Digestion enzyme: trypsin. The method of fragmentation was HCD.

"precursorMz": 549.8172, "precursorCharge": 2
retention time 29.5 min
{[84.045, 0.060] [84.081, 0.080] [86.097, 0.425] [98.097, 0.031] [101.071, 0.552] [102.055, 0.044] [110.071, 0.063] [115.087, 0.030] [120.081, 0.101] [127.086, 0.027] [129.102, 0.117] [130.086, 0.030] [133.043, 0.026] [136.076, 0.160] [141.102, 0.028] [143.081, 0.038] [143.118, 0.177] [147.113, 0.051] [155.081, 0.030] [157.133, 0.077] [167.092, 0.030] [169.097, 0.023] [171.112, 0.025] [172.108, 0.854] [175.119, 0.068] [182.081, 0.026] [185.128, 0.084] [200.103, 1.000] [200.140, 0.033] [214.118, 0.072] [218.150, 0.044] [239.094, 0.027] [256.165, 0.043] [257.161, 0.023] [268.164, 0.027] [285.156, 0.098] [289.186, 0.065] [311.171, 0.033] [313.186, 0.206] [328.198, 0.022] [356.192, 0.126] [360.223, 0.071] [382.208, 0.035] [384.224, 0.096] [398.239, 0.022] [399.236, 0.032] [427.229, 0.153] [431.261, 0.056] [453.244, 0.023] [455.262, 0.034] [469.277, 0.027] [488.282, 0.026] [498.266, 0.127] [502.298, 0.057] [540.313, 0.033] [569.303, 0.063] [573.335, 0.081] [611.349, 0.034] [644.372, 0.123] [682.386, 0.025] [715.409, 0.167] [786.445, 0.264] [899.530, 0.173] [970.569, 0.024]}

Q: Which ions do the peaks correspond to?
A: 147.113 [y1 +K], 218.150 [y2 +A], 289.186 [y3 +A], 360.223 [y4 +A], 431.261 [y5 +A], 502.298 [y6 +A], 573.335 [y7 +A], 644.372 [y8 +A], 715.409 [y9 +A], 786.445 [y10 +A], 899.530 [y11 +I], 970.569 [y12 +A], 200.103 [b2 +[+57.0215]-AA], 313.186 [b3 +I], 384.224 [b4 +A], 455.262 [b5 +A], 129.102 [y1-18], 130.086 [y1-17], 200.140 [y2-18], 101.071 [a1], 172.108 [a2], 115.087 [int AA-28], 143.081 [int AA], 157.133 [int AI-28], 185.128 [int AI], 214.118 [int AAA], 256.165 [int AIA], 285.156 [int AAAA], 84.081 [imm(K-17)], 86.097 [imm(L/I)]

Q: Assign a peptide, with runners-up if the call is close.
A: [+57.0215]-AAIAAAAAAAAAK
ID confidence: 85%

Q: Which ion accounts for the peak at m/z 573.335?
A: Peak m/z 573.335 -> y7: the last 7 residues (AAAAAAK), charge 1+.

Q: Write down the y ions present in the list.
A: y1, y2, y3, y4, y5, y6, y7, y8, y9, y10, y11 and y12.